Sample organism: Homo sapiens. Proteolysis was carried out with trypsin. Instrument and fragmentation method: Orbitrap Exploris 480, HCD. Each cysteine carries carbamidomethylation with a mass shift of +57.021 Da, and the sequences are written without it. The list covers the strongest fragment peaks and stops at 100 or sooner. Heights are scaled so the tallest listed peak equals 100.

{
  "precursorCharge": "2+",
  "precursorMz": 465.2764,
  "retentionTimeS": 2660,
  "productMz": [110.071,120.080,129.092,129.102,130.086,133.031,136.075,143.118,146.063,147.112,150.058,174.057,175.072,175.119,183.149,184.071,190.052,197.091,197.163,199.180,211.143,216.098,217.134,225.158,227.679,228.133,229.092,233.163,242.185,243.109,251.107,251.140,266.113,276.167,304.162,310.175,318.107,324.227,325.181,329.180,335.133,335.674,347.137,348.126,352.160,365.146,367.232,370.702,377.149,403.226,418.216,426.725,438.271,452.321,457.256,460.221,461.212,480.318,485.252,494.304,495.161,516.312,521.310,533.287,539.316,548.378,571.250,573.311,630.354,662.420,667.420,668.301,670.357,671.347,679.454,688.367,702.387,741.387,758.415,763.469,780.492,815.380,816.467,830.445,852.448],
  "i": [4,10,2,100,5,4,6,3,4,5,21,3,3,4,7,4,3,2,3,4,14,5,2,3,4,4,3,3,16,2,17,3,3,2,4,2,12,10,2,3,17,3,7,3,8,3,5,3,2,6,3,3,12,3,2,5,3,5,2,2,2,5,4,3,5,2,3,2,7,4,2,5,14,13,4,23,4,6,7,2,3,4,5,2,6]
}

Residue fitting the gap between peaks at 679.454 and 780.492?
They sit 101.038 apart, and that matches threonine (T) (residue mass 101.048).

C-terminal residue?
It is methionine (M).

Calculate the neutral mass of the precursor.
With 1.00728 as the proton mass, (m/z − 1.00728) × 2 = 928.538 Da.

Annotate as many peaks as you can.
150.058 y1+ +M, 251.107 y2+ +T, 365.146 y3+ +N, 688.367 y6+ +PLL, 816.467 y7+ +K, 242.185 b2+ +LK, 452.321 b4+ +PL, 679.454 b6+ +LN, 780.492 b7+ +T, 347.137 y3-H2O+, 348.126 y3-NH3+, 460.221 y4-H2O+, 461.212 y4-NH3+, 573.311 y5-H2O+, 670.357 y6-H2O+, 671.347 y6-NH3+, 225.158 b2-NH3+, 548.378 b5-NH3+, 662.420 b6-NH3+, 763.469 b7-NH3+, 324.227 int. PLL, 329.180 int. LNT, 438.271 int. PLLN, 539.316 int. PLLNT

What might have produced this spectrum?
LKPLLNTM, probability 99%

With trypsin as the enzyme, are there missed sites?
Missed cleavages: none.